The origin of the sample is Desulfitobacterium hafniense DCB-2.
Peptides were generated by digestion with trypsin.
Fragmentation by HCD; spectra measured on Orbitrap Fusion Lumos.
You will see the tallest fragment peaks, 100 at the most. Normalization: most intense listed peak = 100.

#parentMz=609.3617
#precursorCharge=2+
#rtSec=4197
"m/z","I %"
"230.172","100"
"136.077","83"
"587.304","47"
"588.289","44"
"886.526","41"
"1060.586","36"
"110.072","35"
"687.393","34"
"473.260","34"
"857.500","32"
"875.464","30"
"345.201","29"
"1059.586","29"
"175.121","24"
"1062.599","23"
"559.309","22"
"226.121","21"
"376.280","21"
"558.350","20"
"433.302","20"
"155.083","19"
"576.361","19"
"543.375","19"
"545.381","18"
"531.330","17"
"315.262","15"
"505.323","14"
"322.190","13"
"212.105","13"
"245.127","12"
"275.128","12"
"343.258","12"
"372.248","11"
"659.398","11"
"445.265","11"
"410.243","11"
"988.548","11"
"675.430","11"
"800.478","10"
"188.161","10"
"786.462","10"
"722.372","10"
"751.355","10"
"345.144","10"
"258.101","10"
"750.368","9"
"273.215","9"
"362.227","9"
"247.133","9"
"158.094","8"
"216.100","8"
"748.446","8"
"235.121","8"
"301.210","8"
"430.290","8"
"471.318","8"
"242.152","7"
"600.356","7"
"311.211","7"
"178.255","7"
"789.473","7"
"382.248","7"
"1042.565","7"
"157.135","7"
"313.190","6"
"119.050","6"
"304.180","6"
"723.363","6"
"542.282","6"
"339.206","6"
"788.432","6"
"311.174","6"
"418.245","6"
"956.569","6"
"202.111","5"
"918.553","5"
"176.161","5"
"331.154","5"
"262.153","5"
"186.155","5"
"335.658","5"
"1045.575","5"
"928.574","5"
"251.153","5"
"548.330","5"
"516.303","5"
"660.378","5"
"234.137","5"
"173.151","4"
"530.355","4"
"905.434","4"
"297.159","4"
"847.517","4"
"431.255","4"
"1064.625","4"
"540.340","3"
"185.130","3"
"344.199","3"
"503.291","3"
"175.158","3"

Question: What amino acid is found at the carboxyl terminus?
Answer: Arginine, i.e. R.

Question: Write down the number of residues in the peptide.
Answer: Length: 9 residues.

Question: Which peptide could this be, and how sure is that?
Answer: (tmt)-ISQELGVSR
How sure: 0.99

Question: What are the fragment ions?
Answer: y1-NH3 (158.094) | y1 (175.121) | intact tag (230.172) | y2-NH3 (245.127) | y2 (262.153) | a1 (315.262) | b1 (343.258) | y3-NH3 (344.199) | y4 (418.245) | b2 (430.290) | a3 (530.355) | y5 (531.330) | b3-H2O (540.340) | b3 (558.350) | p-H2O++ (600.356) | a4 (659.398) | y6 (660.378) | b4 (687.393) | y7 (788.432) | b5 (800.478) | b6 (857.500) | y8 (875.464) | a7 (928.574) | b7 (956.569)

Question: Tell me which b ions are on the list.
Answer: b1, b2, b3, b4, b5, b6 and b7.

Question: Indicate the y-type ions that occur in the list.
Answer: y1, y2, y4, y5, y6, y7 and y8.

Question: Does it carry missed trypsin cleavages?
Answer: None.

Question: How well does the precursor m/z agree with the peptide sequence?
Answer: Calculated m/z: 609.3562; error: +9.0 ppm.